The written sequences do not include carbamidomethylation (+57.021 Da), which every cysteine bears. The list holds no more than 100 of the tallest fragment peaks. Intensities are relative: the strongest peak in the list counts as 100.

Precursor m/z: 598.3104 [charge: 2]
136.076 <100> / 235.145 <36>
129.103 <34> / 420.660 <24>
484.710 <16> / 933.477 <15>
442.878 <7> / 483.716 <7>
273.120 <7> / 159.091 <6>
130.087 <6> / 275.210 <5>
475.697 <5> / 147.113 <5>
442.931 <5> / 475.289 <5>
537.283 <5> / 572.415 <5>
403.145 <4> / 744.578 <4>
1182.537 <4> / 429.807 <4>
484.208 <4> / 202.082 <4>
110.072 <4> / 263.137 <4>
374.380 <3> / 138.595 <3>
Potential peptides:
- VYSNAWEAKK: probable
Monoisotopic mass: 1194.6033 Da
Explained intensity: 68%
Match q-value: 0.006
Protein: 2-hydroxyacyl-CoA dehydratase subunit D (fldB, A0A0B7GS50)
Observed mass: 1194.606 Da
Fragment ions: 129.103 [y1-H2O+], 130.087 [y1-NH3+], 136.076 [immonium Y], 147.113 [y1+], 159.091 [immonium W], 202.082 [internal SN], 235.145 [a2+], 263.137 [b2+], 273.120 [internal SNA], 275.210 [y2+], 475.289 [y4+], 933.477 [y8+]

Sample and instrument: Sample conditions: material: cell pellet. Protease for the digest: trypsin. Data were collected on Q Exactive.